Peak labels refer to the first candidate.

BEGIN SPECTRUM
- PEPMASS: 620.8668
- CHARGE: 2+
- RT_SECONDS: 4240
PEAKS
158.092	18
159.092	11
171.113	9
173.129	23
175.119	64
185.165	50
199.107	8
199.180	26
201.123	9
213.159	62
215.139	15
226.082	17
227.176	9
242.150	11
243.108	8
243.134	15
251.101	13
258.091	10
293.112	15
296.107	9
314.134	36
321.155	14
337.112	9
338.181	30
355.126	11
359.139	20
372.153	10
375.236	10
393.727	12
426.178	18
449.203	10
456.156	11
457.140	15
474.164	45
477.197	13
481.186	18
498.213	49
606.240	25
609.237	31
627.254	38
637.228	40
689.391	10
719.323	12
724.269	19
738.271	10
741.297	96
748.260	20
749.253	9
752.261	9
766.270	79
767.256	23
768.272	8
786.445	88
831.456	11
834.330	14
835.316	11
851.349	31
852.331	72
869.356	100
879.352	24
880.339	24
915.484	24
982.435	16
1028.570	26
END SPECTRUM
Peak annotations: 786.445 = y7, 175.119 = y1, 213.159 = b2, 185.165 = a2, 314.134 = int(EPS), 1028.570 = y9, 915.484 = y8, 158.092 = y1-NH3, 393.727 = y7 2+, 375.236 = y3, 689.391 = y6
Rank 1: VLIEPSINSLR
Confidence: very high
Chemical formula: C55H97N15O17 | Error: +0.3 ppm | Backbone bonds with an ion: 6 of 10 | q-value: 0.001 | Measured neutral mass: 1239.719 Da | Order not fixed by the main ion series: V1-L2, S6-N8, S9-L10

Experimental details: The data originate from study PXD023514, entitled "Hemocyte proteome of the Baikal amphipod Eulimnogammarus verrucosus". Conditions of this sample: organism: Eulimnogammarus verrucosus; material: hemocytes. Protein digestion was performed with trypsin. MS instrument: Q Exactive.